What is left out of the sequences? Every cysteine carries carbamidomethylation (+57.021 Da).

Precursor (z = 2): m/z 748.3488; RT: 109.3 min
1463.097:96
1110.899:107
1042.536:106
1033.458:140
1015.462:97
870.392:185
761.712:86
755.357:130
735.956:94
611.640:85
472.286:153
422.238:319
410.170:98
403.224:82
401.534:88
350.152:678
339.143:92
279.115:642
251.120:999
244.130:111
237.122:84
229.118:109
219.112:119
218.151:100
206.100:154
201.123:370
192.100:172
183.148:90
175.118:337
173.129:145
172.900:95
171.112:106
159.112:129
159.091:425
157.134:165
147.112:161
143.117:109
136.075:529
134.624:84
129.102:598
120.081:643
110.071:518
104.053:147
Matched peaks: a2 251.120; b3 350.152; Imm-F 120.081; b2 279.115; y1-H2O 129.102; Imm-Y 136.075; y2-NH3 201.123; y4 422.238; y8 870.392; y1 147.112; Imm-M 104.053; y9 1033.458; internal FA 219.112; y2 218.151
Leading candidate: MFAIYDGFEGFAK
Match confidence: firm, 99%
Close rivals: none in contention
Modifications: none | Monoisotopic mass: 1494.6853 Da | Precursor error: -1.5 ppm | Intensity explained: 58% | Backbone bonds with an ion: 7 of 12 | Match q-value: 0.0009 | Source protein: ATP-dependent 6-phosphofructokinase (PFKP, A0ABI7YTJ9) | Location: 575-587 | Taxon: Felis catus | Order not fixed by the main ion series: M1-F2, D6-E9, G10-F11

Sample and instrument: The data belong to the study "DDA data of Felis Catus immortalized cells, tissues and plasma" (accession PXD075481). The sample originates from Felis catus. Conditions of this sample: material: brain tissue; health: healthy. The protease used was trypsin. Fragmentation: HCD; instrument: Q Exactive HF.